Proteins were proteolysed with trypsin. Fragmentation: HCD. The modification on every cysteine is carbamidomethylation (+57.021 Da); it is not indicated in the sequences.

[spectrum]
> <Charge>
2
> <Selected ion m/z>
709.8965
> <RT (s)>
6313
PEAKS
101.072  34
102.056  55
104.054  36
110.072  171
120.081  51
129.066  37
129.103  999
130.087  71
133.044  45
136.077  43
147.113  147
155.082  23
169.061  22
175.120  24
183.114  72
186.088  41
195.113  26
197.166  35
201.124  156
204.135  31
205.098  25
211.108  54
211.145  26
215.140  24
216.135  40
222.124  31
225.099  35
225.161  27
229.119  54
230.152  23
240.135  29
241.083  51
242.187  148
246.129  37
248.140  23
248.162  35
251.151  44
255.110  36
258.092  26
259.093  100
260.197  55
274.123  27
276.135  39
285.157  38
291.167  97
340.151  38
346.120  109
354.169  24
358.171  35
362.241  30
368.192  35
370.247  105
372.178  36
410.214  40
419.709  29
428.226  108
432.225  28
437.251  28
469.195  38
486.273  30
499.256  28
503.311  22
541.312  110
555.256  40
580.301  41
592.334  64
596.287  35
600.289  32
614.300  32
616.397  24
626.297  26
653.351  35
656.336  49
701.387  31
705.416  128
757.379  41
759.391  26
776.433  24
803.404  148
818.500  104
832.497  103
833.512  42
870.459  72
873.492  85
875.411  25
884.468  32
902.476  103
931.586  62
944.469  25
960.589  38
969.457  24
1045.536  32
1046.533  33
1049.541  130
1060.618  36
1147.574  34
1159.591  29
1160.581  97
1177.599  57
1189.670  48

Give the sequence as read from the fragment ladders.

The precursor at m/z 709.8965, charge 2+, has a neutral mass of 1417.778 Da.

From the C-terminus, the y series, with water plus one proton (19.018) as its origin:
y1 147.113: +128.095 = K
y2 204.135: +57.022 = G
y3 291.167: +87.032 = S
y4 428.226: +137.059 = H
y5 541.312: +113.086 = L/I
y6 656.336: +115.024 = D
y7 803.404: +147.068 = F
y8 902.476: +99.072 = V
y9 1049.541: +147.065 = F
y10 1177.599: +128.058 = Q
Last y -> MH+ (whole peptide): 241.19 = possibly K + L/I (order not shown)

b ions read from the N-terminal end; the starting point is a proton (1.007):
b2 242.187: +241.180 = possibly K + L/I (order not shown)
b3 370.247: +128.060 = Q

Reading, N- to C-terminus: [241.180]QFVFDLHSGK (unresolved stretches are given as masses). I and L are not distinguished.

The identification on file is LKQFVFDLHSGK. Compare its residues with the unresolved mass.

LK weighs 241.179, for the gap of 241.180.
Peptide mass: 1417.772 Da (calculated).

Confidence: 0.99
Assigned peaks: 101.072 [Imm-Q], 110.072 [Imm-H], 120.081 [Imm-F], 129.103 [y1-H2O], 130.087 [y1-NH3], 147.113 [y1], 204.135 [y2], 225.161 [b2-NH3], 242.187 [b2], 291.167 [y3], 370.247 [b3], 410.214 [y4-H2O], 428.226 [y4], 541.312 [y5], 580.301 [y10-H2O++], 653.351 [y11++], 656.336 [y6], 701.387 [precursor-NH3++], 803.404 [y7], 884.468 [y8-H2O], 902.476 [y8], 1049.541 [y9], 1159.591 [y10-H2O], 1160.581 [y10-NH3], 1177.599 [y10]